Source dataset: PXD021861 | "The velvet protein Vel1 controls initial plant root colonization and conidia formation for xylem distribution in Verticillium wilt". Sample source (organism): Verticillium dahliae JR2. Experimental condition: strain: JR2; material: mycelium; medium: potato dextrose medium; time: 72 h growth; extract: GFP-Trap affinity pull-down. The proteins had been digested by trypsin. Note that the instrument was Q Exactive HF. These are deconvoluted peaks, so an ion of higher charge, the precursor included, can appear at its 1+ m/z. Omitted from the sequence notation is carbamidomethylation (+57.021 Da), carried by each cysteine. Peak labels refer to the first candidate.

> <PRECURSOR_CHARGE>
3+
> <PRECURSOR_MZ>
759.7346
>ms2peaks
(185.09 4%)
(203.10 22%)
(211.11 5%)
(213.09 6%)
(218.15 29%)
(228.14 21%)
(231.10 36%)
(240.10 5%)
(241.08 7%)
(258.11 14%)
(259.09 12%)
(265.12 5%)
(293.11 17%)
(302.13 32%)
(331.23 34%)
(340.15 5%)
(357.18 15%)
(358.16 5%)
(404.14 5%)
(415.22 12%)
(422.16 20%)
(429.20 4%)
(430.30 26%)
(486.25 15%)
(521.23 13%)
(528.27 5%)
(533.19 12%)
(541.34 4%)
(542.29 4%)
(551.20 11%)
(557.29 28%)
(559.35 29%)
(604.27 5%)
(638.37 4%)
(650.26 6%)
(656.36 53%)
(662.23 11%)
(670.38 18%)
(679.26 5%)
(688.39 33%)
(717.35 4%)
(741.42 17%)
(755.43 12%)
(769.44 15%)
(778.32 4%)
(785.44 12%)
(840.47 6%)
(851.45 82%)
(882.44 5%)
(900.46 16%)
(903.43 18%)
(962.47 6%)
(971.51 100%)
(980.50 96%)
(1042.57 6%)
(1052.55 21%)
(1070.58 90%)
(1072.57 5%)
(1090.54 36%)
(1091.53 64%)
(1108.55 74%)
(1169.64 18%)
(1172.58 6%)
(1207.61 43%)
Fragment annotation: y2 218.15, y3 331.23, y4 430.30, y5 559.35, y6 688.39, y7 851.45, y8 980.50, y9 1108.55, y10 1207.61, b2 231.10, b3 302.13, b4 415.22, b7 785.44, b8 900.46, b9 971.51, b9^2+ 486.25, b10 1070.58, b11 1169.64, y5-H2O 541.34, y6-H2O 670.38, y9-H2O 1090.54, y9-NH3 1091.53, b2-H2O 213.09, b10-H2O 1052.55, a2 203.10, VQ internal 228.14, QE-H2O internal 240.10, EE-H2O internal 241.08, QE internal 258.11, EE internal 259.09, EY-CO internal 265.12, EY internal 293.11, LED-H2O internal 340.15, VQE internal 357.18, LED internal 358.16, EYE internal 422.16, LEDA internal 429.20, YEEV internal 521.23, EYEE internal 551.20
Putative IDs:
- TEAIKLEDAVVQEYEEVLAK: 99%
Modifications: none | Elemental formula: C101H165N23O36 | Measured neutral mass: 2276.182 Da | Order taken from the database: T1-E2, K5-E7, A19-K20